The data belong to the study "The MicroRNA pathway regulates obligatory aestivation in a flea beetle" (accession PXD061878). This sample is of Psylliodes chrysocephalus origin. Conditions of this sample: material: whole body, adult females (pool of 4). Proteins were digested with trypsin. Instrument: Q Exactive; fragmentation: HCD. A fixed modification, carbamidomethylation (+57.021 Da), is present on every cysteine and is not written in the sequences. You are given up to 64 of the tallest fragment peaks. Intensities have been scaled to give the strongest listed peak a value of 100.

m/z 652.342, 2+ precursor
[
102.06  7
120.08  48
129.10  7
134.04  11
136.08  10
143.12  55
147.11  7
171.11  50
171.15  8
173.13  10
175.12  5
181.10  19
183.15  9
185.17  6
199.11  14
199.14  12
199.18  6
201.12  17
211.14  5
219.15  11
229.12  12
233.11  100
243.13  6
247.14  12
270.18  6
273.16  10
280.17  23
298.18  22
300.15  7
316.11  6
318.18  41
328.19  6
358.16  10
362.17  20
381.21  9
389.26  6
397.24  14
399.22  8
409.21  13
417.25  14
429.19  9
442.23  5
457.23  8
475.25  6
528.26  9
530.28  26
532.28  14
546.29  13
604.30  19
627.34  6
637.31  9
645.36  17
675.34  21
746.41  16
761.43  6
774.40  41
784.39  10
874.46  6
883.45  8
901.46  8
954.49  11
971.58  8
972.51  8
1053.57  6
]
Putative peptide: AVFVDLEPTVVD
Confidence: 99%
PTMs: none; Theoretical neutral mass: 1302.6707 Da; Intensity explained: 73%; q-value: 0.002; From protein: Tubulin alpha chain (PSYICH_LOCUS8490, A0A9P0CXL6); Residues: 65-76; Species: Psylliodes chrysocephalus; Measured neutral mass: 1302.669 Da; Termini: one end was not made by the enzyme; Order not fixed by the main ion series: A1-V2, P8-T9
Ion assignments: 233.11 y2, 143.12 a2, 171.11 b2, 120.08 immonium F, 318.18 b3, 774.40 b7, 530.28 y5, 280.17 internal PTV-H2O, 298.18 internal PTV, 362.17 internal FVD, 181.10 internal PT-H2O, 645.36 b6, 201.12 internal TV, 746.41 a7, 532.28 b5, 397.24 internal PTVV, 417.25 b4, 199.11 internal PT, 199.14 internal VV, 229.12 internal DL, 247.14 internal VF, 219.15 internal VF-CO, 954.49 b9-H2O, 134.04 y1, 173.13 internal TV-CO, 358.16 internal DLE, 457.23 internal VDLE, 171.15 internal VV-CO, 972.51 b9, 102.06 immonium E, 1053.57 b10-H2O, 243.13 internal LE, 475.25 internal FVDL, 328.19 internal VDL